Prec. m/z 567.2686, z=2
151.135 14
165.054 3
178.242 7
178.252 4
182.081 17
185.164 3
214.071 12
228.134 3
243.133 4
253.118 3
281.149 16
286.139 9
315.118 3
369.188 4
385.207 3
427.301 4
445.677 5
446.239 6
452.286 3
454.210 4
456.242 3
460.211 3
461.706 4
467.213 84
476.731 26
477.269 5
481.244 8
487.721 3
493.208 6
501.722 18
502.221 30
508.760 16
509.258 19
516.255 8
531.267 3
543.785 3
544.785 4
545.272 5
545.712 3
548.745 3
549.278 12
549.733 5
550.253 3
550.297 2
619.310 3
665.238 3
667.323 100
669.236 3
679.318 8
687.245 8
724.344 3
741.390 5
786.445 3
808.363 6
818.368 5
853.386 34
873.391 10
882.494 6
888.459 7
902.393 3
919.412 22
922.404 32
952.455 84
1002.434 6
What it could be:
1) MPPQNVGEVY (firm)
Modified residues: none; Theoretical neutral mass: 1132.5223 Da; Intensity explained: 47%; Cleavages seen: 5 of 9; Species: Homo sapiens; Measured neutral mass: 1132.523 Da
Matched peaks:
151.135 14 ?
165.054 3 ?
178.242 7 ?
178.252 4 ?
182.081 17 y1
185.164 3 ?
214.071 12 ?
228.134 3 ?
243.133 4 ?
253.118 3 ?
281.149 16 y2
286.139 9 int(VGE)
315.118 3 ?
369.188 4 ?
385.207 3 int(VGEV)
427.301 4 ?
445.677 5 ?
446.239 6 ?
452.286 3 ?
454.210 4 b4
456.242 3 ?
460.211 3 ?
461.706 4 ?
467.213 84 y4
476.731 26 ?
477.269 5 ?
481.244 8 ?
487.721 3 ?
493.208 6 ?
501.722 18 ?
502.221 30 ?
508.760 16 ?
509.258 19 ?
516.255 8 ?
531.267 3 ?
543.785 3 ?
544.785 4 ?
545.272 5 ?
545.712 3 ?
548.745 3 ?
549.278 12 ?
549.733 5 ?
550.253 3 ?
550.297 2 ?
619.310 3 ?
665.238 3 ?
667.323 100 b6
669.236 3 ?
679.318 8 ?
687.245 8 ?
724.344 3 b7
741.390 5 ?
786.445 3 ?
808.363 6 ?
818.368 5 ?
853.386 34 b8
873.391 10 ?
882.494 6 ?
888.459 7 ?
902.393 3 ?
919.412 22 ?
922.404 32 ?
952.455 84 b9
1002.434 6 ?

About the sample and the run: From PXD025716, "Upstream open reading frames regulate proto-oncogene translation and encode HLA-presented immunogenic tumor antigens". The biological material was derived from Homo sapiens. Sample conditions: material: CD34-enriched hematopoietic progenitor cells from mobilized blood; clinical group: benign (no hematological malignancy); extract: HLA class I peptides (W6/32 immunoaffinity); method: nano-LC-MS/MS, Orbitrap Fusion Lumos, CID, positive. These peptides were analyzed without prior protease digestion. The method of fragmentation was CID.